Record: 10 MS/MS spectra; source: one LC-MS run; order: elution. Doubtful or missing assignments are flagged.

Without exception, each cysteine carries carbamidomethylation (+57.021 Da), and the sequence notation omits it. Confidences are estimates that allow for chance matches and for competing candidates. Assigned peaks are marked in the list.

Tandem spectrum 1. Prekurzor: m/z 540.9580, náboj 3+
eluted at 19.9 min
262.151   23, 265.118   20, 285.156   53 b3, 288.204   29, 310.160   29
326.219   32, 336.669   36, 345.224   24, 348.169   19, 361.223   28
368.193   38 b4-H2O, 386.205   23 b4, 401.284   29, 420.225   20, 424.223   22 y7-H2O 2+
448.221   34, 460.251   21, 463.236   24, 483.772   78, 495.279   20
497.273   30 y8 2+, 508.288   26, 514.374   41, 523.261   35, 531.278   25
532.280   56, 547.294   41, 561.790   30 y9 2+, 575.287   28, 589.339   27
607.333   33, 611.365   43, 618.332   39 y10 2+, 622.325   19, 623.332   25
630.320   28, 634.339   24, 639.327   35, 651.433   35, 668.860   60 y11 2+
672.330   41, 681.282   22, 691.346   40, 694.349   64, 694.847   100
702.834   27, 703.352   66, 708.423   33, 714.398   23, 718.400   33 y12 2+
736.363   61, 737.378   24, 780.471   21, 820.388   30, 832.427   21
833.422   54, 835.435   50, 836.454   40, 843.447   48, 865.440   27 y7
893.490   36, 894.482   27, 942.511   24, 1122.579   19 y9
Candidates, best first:
1) ANVTIEKIQEQYGK (confidence 0.45)
2) ANVTIEKLQEQYGK (confidence 0.45)

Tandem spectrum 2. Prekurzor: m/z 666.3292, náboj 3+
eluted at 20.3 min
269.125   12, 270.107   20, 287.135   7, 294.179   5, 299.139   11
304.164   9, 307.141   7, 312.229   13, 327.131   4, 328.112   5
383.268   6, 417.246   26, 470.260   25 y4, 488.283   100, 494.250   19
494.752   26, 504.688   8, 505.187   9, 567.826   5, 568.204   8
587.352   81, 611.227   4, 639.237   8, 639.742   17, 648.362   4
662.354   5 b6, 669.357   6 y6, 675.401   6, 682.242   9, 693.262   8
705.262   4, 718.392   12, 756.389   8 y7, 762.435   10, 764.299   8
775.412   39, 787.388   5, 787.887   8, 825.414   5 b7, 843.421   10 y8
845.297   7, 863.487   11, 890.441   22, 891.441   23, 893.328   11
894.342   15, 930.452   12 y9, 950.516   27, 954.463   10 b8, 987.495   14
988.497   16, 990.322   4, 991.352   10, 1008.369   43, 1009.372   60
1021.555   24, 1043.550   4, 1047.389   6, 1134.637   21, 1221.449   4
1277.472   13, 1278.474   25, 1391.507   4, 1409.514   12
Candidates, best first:
1) AKDLYAYELSSSAQPPEK (confidence 0.90)
Mass error: -6.6 ppm | Explained intensity: 8% | Protein: N-acetyltransferase domain-containing protein (MXAN_3747, Q1D5Z4) | Stretches of unproven order: A1-A6, A13-Q14, P15-K18
Likely interfering peptide: YYNHDAEDPDGMVALER (3+), giving y2 304.164, y3 417.246, y4 488.283, y5 587.352, b5 693.262, y6 718.392, b6 764.299, y7 775.412, y8 890.441, y9 987.495, b8 1008.369, b11 1277.472

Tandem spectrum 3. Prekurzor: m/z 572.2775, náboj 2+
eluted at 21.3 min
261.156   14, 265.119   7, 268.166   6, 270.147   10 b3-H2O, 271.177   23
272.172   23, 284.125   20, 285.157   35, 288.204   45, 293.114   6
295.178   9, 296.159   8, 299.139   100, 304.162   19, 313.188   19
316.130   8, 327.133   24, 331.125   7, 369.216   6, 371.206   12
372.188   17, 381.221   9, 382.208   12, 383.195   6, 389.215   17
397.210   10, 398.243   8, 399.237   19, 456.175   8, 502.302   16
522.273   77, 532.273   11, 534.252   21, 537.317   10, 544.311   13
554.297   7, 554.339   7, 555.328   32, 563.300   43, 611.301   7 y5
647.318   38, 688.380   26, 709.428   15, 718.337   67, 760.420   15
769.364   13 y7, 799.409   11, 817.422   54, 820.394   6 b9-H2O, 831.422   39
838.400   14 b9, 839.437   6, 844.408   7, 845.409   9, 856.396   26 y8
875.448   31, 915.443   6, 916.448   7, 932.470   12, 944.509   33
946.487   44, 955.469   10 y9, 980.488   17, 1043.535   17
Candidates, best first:
1) STVSSAFASMR (confidence 0.85)
Mass error: +1.3 ppm | Explained intensity: 7% | Protein: HDIG domain protein (MXAN_4737, Q1D374) | Stretches of unproven order: S1-T2, S5-A6, F7-S9, M10-R11

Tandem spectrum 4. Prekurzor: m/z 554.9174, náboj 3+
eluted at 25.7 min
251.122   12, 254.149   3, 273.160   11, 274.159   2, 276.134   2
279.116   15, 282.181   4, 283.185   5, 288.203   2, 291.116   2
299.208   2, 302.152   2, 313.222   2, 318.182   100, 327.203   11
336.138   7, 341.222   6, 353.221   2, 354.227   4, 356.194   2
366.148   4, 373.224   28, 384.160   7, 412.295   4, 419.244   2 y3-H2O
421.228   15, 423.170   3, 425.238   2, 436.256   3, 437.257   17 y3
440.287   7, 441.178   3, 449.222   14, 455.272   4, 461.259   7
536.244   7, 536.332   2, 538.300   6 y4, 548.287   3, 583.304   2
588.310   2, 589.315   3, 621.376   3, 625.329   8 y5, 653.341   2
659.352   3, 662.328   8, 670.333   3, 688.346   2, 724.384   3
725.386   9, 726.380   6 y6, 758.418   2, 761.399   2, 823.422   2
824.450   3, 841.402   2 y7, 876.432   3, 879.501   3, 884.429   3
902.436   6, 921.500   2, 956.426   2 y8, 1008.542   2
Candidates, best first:
1) GSTFQWDDTSTYVR (confidence 0.90)
Mass error: -1.1 ppm | Explained intensity: 10% | Protein: Aconitate hydratase (acnA, Q1DCK3) | Stretches of unproven order: G1-W6, Y12-R14

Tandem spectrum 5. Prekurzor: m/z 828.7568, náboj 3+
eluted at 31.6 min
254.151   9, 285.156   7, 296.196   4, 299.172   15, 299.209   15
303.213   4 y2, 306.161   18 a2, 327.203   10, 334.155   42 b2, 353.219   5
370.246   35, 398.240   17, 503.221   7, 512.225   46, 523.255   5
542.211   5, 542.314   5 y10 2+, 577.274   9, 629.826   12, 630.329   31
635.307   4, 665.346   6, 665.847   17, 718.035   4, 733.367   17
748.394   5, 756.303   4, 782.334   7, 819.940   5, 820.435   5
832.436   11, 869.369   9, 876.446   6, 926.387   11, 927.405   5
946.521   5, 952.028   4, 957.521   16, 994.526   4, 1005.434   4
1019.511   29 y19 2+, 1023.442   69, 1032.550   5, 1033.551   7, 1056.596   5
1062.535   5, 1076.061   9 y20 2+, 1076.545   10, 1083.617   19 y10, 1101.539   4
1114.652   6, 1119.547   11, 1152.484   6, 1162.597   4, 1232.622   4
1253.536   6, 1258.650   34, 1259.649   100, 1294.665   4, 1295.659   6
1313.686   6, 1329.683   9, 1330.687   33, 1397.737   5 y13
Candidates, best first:
1) FWLPDEAEVDAQPEGVVLADRK (confidence 0.60)
Likely interfering peptide: LATGEYLGAWGLTEPGSGSDASSMK (3+), giving y5 523.255, b6 635.307, y8 782.334, y9 869.369, b9 876.446, y10 926.387, y11 1023.442, b11 1119.547, y12 1152.484, y13 1253.536

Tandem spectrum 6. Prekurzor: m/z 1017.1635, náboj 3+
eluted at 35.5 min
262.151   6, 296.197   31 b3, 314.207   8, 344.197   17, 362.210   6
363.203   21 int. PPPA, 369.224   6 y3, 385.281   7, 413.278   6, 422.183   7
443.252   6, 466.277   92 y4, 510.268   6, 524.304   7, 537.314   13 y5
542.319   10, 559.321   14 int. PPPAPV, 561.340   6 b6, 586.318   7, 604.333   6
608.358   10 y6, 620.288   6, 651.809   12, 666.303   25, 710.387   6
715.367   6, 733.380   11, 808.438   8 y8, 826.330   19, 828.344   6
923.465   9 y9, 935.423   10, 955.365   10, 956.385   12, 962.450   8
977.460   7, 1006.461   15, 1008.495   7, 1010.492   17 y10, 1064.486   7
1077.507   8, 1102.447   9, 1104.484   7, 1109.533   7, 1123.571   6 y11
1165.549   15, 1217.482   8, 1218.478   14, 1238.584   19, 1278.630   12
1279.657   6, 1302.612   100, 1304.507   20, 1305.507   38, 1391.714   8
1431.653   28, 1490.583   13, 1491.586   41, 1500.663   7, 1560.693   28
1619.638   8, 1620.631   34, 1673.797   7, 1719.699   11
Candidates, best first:
1) VVPPPAPVSSDGGFEFDLDLSDAEAAPPPR (confidence 0.90)
Mass error: -1.0 ppm | Explained intensity: 25% | Protein: DnaK family protein (MXAN_6605, Q1CY00) | Stretches of unproven order: V1-P3, P4-A6, P7-D19, A23-E24, P28-R30
Likely interfering peptide: VTIVEWSDFECPFCSR (2+), giving y2 262.151, b3 314.207, b4 413.278, y3 422.183, b5 542.319, y5 666.303, y6 826.330, y8 1102.447, y10 1304.507, y11 1490.583

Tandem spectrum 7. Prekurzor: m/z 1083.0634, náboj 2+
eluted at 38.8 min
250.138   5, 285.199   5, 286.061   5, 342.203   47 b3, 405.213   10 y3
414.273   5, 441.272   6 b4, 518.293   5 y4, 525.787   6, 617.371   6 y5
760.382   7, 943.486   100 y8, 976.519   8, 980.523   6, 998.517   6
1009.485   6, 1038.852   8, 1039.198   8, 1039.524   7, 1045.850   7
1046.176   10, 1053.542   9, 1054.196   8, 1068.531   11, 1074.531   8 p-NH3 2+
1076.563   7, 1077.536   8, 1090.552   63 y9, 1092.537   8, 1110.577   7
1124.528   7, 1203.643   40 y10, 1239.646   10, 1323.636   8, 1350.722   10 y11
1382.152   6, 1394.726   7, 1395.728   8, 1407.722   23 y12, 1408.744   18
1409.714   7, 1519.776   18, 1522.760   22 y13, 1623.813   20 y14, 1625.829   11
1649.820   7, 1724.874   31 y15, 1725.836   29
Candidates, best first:
1) VELVTTDGFLFPNDVLTER (confidence 0.99)
Mass error: +3.3 ppm | Explained intensity: 57% | Protein: Pantothenate kinase (coaA, Q1D9X8) | Stretches of unproven order: V1-L3, P12-D14, T17-R19

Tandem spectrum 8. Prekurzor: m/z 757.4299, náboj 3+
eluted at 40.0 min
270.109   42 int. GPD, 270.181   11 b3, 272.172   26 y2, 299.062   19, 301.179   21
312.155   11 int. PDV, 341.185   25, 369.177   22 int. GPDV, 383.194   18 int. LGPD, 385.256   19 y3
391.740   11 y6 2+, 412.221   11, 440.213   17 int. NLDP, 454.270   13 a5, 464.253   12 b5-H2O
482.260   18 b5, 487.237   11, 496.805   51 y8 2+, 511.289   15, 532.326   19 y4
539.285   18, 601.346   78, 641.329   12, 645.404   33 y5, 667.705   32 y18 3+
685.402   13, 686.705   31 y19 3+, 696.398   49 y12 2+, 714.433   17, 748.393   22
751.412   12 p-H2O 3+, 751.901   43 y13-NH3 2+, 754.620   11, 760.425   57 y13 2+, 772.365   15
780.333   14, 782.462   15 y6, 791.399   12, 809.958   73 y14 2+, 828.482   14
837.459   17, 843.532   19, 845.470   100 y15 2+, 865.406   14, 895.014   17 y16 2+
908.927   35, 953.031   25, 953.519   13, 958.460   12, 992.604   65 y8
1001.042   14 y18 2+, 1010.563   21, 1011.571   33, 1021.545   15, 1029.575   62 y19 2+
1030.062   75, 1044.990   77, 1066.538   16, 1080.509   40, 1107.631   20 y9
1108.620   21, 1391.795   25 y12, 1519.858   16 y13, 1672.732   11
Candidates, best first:
1) VLGPDVAVQGNLDPLHLFLPR (confidence 0.99)
Mass error: +4.2 ppm | Explained intensity: 55% | Protein: Uroporphyrinogen decarboxylase (hemE, Q1D1F0) | Stretches of unproven order: V1-L2, P4-D5, G10-L12, P14-L15, P20-R21

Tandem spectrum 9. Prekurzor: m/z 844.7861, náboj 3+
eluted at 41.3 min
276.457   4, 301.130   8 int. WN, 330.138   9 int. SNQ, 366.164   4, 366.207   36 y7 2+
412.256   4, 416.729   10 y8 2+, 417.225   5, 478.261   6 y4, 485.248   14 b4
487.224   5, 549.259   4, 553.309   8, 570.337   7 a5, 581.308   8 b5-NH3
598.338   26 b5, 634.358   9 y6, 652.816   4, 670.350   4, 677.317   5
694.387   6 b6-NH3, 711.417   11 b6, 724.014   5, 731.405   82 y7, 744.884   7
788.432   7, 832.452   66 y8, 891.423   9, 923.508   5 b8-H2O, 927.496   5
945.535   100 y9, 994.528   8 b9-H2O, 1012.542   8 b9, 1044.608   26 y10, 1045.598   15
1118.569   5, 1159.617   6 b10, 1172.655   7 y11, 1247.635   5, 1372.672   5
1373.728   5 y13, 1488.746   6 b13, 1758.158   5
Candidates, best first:
1) LAWNIIETAFSNQVITPGVTTTR (confidence 0.99)
Mass error: -0.8 ppm | Explained intensity: 80% | Protein: Lipoprotein (MXAN_7220, Q1CW90) | Stretches of unproven order: L1-N4, E7-A9, S11-N12, G18-V19, T20-R23

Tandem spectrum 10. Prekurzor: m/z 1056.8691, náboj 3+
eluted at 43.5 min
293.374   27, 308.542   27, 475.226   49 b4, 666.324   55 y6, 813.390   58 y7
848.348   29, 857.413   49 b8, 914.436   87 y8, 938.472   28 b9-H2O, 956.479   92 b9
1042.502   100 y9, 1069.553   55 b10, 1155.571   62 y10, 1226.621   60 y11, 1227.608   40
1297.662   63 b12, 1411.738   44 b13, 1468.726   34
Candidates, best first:
1) VM(ox)LDPGDLVIVENPSYLAALQTFGAYEAR (confidence 0.90)
Mass error: +0.2 ppm | Explained intensity: 84% | Protein: Aminotransferase, class I and II family protein (MXAN_0212, Q1DFS9) | Stretches of unproven order: V1-D4, P5-L8, V11-E12, P14-A18, G24-R29

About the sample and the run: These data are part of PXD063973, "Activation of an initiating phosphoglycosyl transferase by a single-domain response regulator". The sample comes from Myxococcus xanthus DK 1622. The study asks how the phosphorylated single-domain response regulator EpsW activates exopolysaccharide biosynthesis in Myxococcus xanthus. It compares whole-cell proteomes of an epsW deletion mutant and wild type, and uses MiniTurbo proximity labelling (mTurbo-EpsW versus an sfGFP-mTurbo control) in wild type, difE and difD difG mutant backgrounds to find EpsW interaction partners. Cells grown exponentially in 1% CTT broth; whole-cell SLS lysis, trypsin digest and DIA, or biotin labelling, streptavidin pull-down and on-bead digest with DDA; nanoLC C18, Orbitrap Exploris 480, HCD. Experimental condition: strain: DK1622 background; material: cells. Proteins were proteolysed with trypsin. Instrument: Orbitrap Exploris 480; fragmentation: HCD.